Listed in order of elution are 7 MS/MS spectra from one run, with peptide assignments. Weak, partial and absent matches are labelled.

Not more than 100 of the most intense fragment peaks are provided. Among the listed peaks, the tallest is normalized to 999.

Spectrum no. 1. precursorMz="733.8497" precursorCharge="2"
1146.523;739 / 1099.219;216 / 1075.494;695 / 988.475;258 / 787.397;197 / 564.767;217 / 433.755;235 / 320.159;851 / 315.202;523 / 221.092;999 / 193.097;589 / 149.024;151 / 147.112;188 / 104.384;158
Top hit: GYVASNSK[GG]DDPAK via the M+1 peak
Match confidence: confident
Not ruled out: none in contention
Share of listed intensity explained: 87%
Identified fragments: y_1+ +K (147.112), y_3+ +PA (315.202), y_6+ +K[GG]DD (787.397), y_8+ +NS (988.475), y_9+ +S (1075.494), y_10+ +A (1146.523), b_2+ +GY (221.092), b_3+ +V (320.159), y_10-H2O++ (564.767), a_2+ (193.097)

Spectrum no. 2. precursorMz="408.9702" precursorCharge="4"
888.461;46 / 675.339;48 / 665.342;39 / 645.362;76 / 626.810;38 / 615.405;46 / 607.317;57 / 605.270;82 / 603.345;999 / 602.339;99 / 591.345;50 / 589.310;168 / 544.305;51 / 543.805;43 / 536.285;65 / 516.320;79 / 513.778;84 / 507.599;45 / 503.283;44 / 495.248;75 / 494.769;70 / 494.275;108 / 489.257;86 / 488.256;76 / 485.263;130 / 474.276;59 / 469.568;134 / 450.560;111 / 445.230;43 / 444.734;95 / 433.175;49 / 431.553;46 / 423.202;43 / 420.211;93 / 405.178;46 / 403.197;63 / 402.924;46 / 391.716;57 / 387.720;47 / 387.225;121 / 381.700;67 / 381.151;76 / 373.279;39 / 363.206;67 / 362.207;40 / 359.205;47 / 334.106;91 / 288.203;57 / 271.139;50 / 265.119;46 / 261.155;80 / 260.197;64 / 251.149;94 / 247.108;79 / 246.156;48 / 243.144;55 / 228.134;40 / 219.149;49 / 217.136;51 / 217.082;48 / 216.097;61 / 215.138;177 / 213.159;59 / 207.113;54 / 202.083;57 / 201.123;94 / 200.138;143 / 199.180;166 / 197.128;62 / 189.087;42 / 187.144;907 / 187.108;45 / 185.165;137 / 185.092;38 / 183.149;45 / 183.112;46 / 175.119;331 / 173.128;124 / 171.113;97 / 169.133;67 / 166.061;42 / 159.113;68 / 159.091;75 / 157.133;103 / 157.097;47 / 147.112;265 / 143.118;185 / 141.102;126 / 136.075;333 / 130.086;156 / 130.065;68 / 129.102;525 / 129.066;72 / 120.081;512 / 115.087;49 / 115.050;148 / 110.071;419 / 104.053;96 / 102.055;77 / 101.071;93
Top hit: MSDVIVVDGK[GG]GNKR via the M+1 peak
Match confidence: leaning
Not ruled out: MSDVIVVDGKGNK[GG]R via the M+1 peak [doubtful]
The peaks do not settle the modification site.
Identified fragments (first sequence): y_1+ +R (175.119), y_4+ +GNK (474.276), y_6++ +GK[GG] (387.225), y_7+ +D (888.461), y_7++ (444.734), y_8++ +V (494.275), y_9++ +V (543.805), b_3+ +MSD (334.106), b_4+ +V (433.175), y_8-H2O++ (485.263), y_10-H2O++ (591.345), a_4+ (405.178), imm(M) (104.053), y_9++ isotope (544.305)

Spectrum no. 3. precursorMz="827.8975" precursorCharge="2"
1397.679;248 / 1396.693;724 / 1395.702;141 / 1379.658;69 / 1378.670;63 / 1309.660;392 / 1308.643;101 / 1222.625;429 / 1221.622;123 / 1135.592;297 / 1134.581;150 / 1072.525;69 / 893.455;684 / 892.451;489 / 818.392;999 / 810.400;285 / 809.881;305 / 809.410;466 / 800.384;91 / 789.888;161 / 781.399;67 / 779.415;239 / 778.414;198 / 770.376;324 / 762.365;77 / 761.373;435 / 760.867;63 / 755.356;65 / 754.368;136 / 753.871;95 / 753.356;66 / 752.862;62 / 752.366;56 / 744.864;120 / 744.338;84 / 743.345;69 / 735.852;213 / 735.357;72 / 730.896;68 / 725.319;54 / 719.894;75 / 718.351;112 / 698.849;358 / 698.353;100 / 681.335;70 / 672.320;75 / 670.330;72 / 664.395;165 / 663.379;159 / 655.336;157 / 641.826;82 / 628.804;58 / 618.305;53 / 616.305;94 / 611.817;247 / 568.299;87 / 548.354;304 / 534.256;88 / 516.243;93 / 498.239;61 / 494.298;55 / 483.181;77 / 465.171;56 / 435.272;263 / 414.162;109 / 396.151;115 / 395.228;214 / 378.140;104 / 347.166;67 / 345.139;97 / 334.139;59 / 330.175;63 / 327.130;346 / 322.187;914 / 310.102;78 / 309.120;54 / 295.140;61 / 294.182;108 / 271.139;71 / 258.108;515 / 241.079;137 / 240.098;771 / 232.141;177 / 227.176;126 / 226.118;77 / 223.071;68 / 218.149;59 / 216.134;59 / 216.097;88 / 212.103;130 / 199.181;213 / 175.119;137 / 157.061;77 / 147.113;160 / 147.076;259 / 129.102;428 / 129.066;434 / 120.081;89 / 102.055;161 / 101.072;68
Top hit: EQSSSK[GG]NDDLIRF via the M+2 peak
Match confidence: confident
Not ruled out: none in contention
Share of listed intensity explained: 51%
Identified fragments: y_2+ +RF (322.187), y_3+ +I (435.272), y_4+ +L (548.354), y_5+ +D (663.379), y_6+ +D (778.414), y_7+ +N (892.451), y_8+ +K[GG] (1134.581), y_9+ +S (1221.622), y_10+ +S (1308.643), y_11+ +S (1395.702), y_11++ (698.353), y_12++ +Q (762.365), b_2+ +EQ (258.108), b_3+ +S (345.139), y_6-NH3+ (761.373), y_11-NH3+ (1378.670), y_12-H2O++ (753.356), y_12-NH3++ (753.871), b_2-H2O+ (240.098), b_2-NH3+ (241.079), b_3-H2O+ (327.130), b_4-H2O+ (414.162), b_6-H2O+ (743.345), b_12-H2O++ (735.357), b_12-NH3++ (735.852), a_1+ (102.055), precursor-NH3++ (818.392), imm(Q) (101.072), imm(F) (120.081), y_11++ isotope (698.849), y_12-NH3++ isotope (754.368), y_6+ isotope (779.415), y_7+ isotope (893.455), y_8+ isotope (1135.592), y_9+ isotope (1222.625)

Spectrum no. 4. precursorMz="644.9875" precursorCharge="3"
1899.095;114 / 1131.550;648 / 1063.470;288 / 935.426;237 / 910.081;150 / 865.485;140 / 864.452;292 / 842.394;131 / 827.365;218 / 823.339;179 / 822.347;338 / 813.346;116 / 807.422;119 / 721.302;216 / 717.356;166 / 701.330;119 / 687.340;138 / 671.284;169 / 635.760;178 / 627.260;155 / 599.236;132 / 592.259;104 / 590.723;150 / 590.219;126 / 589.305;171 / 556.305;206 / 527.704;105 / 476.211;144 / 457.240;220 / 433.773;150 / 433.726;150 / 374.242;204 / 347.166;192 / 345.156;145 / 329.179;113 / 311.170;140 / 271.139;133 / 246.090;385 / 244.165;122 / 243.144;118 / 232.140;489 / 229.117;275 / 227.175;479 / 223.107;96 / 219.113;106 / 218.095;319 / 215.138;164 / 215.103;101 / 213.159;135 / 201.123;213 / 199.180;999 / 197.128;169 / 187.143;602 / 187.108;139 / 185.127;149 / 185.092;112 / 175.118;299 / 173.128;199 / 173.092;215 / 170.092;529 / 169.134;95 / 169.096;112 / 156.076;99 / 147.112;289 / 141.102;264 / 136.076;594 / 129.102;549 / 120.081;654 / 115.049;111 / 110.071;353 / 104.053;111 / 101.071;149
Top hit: NMVDVK[GG]PVITEESNDK via the M+1 peak
Match confidence: confident
Not ruled out: none in contention
Share of listed intensity explained: 22%
Identified fragments: y_1+ +K (147.112), y_5+ (592.259), y_6+ +E (721.302), y_7+ +T (822.347), y_8+ +I (935.426), y_10+ +PV (1131.550), y_11++ +K[GG] (687.340), b_2+ +NM (246.090), b_3+ +V (345.156), y_1-H2O+ (129.102), y_4-H2O++ (223.107), a_2+ (218.095), imm(M) (104.053)

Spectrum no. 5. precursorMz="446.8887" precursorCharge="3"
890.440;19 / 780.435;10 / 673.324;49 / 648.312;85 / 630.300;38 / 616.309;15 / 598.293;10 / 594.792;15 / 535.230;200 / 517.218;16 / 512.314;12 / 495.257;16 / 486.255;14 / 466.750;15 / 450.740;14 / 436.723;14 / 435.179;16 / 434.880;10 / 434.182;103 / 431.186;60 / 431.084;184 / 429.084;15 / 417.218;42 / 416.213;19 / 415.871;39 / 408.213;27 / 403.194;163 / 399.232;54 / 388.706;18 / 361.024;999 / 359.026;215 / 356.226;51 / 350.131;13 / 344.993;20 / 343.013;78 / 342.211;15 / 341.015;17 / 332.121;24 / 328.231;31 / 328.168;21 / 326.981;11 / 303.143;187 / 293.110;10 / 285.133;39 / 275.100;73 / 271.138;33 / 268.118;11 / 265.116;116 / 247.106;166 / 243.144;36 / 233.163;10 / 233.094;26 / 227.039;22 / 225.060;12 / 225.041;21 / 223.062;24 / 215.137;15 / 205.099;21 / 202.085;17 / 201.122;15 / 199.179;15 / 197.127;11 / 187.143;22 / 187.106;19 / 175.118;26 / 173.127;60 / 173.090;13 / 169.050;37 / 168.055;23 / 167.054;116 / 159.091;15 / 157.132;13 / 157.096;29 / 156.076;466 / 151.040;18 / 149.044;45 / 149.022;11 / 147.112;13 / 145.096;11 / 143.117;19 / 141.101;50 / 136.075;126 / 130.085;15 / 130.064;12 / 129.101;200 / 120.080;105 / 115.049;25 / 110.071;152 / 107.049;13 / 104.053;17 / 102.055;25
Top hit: EYGVK[GG]LTMFH
Match confidence: confident
Not ruled out: none in contention
Share of listed intensity explained: 38%
Identified fragments: y_1+ +H (156.076), y_2+ +F (303.143), y_3+ +M (434.182), y_4+ +T (535.230), y_4++ (268.118), y_5+ +L (648.312), y_6+ +K[GG] (890.440), y_7++ +V (495.257), b_2+ +EY (293.110), b_3+ +G (350.131), y_2-H2O+ (285.133), y_4-H2O+ (517.218), y_5-H2O+ (630.300), y_6-H2O++ (436.723), y_7-H2O++ (486.255), b_2-H2O+ (275.100), b_3-H2O+ (332.121), b_4-H2O+ (431.186), b_5-H2O+ (673.324), a_1+ (102.055), a_2+ (265.116), int GVK[GG] (399.232), int GVK[GG]L (512.314), imm(M) (104.053), imm(H) (110.071), imm(F) (120.080), imm(Y) (136.075)

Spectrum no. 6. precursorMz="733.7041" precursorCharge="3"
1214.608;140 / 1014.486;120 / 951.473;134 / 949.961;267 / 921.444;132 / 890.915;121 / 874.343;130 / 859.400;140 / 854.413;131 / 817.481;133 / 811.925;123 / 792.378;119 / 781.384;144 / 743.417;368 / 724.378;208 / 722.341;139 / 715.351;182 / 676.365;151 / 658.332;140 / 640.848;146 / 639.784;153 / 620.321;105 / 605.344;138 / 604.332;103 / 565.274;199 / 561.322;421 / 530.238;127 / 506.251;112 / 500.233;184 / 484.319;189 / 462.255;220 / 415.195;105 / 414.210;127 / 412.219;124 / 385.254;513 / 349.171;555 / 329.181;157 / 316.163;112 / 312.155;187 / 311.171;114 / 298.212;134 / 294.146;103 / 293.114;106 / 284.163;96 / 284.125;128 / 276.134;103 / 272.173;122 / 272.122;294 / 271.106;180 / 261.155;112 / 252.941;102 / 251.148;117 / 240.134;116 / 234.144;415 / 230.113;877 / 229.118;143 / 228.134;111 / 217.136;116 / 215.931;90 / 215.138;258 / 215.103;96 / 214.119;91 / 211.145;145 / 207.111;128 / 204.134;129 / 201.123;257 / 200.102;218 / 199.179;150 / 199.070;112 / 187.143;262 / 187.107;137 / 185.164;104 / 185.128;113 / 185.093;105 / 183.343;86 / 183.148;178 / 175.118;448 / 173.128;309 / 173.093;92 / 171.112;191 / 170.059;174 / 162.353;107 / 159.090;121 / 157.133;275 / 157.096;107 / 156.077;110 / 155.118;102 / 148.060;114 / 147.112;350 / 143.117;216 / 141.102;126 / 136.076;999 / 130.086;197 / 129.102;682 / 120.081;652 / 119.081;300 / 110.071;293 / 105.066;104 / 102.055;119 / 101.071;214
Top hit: TQVTVEYYNDK[GG]GAMVPIR via the M+1 peak
Match confidence: confident
Not ruled out: none in contention
Share of listed intensity explained: 24%
Identified fragments: y_1+ +R (175.118), y_3+ +PI (385.254), y_4+ +V (484.319), y_7+ +GAM (743.417), y_10+ +NDK[GG] (1214.608), b_2+ +TQ (230.113), b_3+ +V (329.181), b_6+ +TVE (658.332), b_13++ (792.378), b_3-H2O+ (311.171), b_3-NH3+ (312.155), b_4-H2O+ (412.219), imm(Q) (101.071), imm(E) (102.055), imm(Y) (136.076)

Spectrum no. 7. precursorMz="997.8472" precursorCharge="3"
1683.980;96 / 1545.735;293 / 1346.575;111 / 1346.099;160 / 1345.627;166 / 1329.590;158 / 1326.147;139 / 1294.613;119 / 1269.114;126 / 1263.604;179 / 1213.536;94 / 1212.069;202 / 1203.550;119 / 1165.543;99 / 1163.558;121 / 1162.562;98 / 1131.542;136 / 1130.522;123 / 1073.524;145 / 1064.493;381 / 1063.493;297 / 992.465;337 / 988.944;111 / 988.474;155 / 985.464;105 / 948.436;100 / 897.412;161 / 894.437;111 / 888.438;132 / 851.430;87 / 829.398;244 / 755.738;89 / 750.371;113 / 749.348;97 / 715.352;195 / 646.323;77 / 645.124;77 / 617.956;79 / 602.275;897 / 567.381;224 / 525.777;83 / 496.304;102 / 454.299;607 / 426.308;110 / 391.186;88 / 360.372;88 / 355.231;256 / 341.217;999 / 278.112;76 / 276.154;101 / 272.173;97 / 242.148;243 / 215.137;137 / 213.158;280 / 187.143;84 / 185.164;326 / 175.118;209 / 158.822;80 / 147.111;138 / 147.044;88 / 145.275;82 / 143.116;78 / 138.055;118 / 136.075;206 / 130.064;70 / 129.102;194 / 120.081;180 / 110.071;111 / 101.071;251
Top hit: VIQLIYNSGDVK[GG]GPQTVAYNLPNDEK via the M+2 peak
Match confidence: fairly confident
Not ruled out: none in contention
Share of listed intensity explained: 63%
Identified fragments: y_1+ +K (147.111), y_2+ +E (276.154), y_3+ +D (391.186), y_5+ +PN (602.275), y_6+ +L (715.352), y_7+ +N (829.398), y_8+ +Y (992.465), y_9+ +A (1063.493), y_10+ +V (1162.562), y_11+ +T (1263.604), y_14+ +GPQ (1545.735), y_15++ +K[GG] (894.437), y_19++ (1073.524), y_20++ +N (1130.522), y_21++ +Y (1212.069), b_2+ +VI (213.158), b_3+ +Q (341.217), b_4+ +L (454.299), b_5+ +I (567.381), y_1-H2O+ (129.102), y_19-H2O++ (1064.493), y_21-NH3++ (1203.550), a_2+ (185.164), int IQ (242.148), int YN (278.112), int IQL (355.231), imm(Q) (101.071), imm(Y) (136.075), y_10+ isotope (1163.558)

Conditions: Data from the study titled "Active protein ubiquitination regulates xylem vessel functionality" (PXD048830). organism=Arabidopsis thaliana. The sample: material: seedling; treatment: dexamethasone (DEX); dose: 10 uM; time: 6 h; medium: Murashige and Skoog medium; extract: ubiquitin remnant (K-ε-GG) peptide immunoprecipitation. Enzymatic digestion was performed using trypsin. These are HCD spectra acquired on Q Exactive Plus.